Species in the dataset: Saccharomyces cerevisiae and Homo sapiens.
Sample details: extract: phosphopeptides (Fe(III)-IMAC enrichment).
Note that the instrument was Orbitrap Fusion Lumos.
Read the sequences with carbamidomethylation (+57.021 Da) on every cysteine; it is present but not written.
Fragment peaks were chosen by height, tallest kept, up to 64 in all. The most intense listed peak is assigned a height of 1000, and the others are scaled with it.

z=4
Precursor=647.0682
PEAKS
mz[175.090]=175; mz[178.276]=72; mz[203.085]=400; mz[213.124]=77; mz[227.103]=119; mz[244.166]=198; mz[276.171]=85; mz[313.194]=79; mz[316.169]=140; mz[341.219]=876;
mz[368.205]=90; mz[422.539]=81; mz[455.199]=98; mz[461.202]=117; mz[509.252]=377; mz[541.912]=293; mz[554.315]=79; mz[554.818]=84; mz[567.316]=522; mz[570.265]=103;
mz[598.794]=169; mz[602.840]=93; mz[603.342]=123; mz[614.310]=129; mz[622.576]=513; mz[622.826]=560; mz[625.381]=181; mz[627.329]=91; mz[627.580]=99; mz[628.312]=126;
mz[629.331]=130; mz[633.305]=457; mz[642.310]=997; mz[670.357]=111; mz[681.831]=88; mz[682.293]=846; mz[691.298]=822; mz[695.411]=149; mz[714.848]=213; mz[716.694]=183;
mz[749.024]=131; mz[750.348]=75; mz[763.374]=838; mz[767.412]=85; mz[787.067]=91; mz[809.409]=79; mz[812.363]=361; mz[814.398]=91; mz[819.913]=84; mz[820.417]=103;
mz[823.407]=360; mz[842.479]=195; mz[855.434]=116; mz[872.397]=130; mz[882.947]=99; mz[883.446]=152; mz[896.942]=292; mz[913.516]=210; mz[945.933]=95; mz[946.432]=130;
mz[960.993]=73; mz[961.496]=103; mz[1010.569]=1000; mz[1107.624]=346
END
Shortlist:
  RAAS[Phospho]SDQLRDNSPPPAFKPEPPK | 55%
  RAASS[Phospho]DQLRDNSPPPAFKPEPPK | 40%
Positional isomers that this scan does not fully resolve.
Peaks accounted for (best match):
y_2 244.17
y_3 341.22
y_5 567.32
y_6 695.41
y_7 842.48
y_8 913.52
y_9 1010.57
y_10 1107.62
y_10 2+ 554.32
y_11 2+ 602.84
b_8 2+ 455.20
b_12 2+ 691.30
b_12 3+ 461.20
b_16 2+ 872.40
b_17 2+ 945.93
b_20 3+ 749.02
b_4-H3PO4 368.21
b_6-H3PO4 570.27
b_11-H3PO4 2+ 598.79
b_12-H3PO4 2+ 642.31
b_12-H2O 2+ 682.29
b_16-H3PO4 2+ 823.41
b_17-H3PO4 2+ 896.94
b_18-H3PO4 2+ 960.99
precursor-H3PO4 4+ 622.58
int. PE 227.10
int. FK 276.17
int. PAF 316.17
int. PAFKPE 670.36
y_10 2+ isotope 554.82
y_11 2+ isotope 603.34
precursor-H3PO4 4+ isotope 622.83
b_17 2+ isotope 946.43
b_18-H3PO4 2+ isotope 961.50